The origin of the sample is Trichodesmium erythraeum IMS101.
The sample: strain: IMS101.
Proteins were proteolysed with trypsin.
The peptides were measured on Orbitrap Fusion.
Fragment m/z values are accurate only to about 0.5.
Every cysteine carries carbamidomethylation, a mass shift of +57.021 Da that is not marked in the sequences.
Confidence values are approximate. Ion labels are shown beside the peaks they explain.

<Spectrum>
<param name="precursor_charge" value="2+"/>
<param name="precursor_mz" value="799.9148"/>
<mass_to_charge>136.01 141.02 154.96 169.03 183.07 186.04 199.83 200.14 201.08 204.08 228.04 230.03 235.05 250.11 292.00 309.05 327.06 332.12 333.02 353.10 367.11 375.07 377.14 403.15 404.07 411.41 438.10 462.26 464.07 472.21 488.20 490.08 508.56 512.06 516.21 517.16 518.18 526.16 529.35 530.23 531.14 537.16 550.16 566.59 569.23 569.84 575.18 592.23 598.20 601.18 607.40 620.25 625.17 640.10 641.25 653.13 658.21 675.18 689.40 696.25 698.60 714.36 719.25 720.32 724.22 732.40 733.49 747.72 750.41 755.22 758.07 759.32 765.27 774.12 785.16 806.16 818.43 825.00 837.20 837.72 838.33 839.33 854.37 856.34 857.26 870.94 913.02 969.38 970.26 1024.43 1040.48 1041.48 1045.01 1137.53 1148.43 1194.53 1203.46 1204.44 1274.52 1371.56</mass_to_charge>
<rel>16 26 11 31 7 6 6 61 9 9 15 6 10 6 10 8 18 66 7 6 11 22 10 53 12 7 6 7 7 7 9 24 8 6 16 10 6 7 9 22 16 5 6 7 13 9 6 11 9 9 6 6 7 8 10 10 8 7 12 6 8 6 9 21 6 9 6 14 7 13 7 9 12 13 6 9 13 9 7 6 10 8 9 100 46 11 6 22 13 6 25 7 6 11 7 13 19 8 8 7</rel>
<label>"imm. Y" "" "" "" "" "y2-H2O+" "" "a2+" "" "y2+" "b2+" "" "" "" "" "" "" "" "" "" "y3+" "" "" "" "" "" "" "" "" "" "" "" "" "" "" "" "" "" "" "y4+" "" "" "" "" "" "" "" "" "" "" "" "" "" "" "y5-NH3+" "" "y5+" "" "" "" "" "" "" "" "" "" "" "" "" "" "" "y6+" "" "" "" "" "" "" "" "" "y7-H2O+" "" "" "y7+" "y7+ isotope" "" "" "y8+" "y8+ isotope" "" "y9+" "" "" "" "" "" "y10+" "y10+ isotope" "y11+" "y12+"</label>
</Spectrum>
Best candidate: NIPAYALPTQYYGK (prob. 99%)
Molecular formula: C76H111N17O21; Calculated monoisotopic mass: 1597.8140 Da; Explained intensity: 33%; Backbone bonds with an ion: 11 of 13; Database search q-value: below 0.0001; Protein match: Creatininase (Tery_0217, Q119W8); Residues: 67-80; Order not shown by the fragments: N1-I2, G13-K14